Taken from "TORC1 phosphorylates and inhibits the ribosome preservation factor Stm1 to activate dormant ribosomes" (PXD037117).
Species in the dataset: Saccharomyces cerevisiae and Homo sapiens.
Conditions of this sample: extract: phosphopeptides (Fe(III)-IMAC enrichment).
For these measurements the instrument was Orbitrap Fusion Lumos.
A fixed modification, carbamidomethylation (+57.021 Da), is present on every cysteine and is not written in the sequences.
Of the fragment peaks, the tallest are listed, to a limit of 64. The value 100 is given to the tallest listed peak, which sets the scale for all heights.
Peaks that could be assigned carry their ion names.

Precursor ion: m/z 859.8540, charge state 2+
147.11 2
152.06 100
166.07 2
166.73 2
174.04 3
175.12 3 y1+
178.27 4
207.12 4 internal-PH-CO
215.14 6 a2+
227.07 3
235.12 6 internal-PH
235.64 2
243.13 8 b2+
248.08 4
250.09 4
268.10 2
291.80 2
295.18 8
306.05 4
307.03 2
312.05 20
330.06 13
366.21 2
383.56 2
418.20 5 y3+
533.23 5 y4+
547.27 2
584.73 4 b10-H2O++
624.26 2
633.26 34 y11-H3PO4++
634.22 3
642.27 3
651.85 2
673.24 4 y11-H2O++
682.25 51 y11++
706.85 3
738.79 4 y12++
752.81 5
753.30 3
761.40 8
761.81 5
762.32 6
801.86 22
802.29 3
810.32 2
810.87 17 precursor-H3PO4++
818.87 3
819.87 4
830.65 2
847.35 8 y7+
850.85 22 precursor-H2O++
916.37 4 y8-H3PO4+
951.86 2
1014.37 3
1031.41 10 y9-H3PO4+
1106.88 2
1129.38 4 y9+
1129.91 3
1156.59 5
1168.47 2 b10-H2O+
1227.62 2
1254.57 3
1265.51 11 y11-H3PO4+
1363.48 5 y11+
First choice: ELLPHDS(ph)GQEDNER, secure
Molecular formula: C66H104N21O31P; Error: -0.6 ppm; Share of listed intensity explained: 43%; Cleavages seen: 7 of 13; Neutral mass: 1717.693 Da; Stretches of unproven order: E1-L2, P4-H5, D6-S7, G8-E10, N12-E13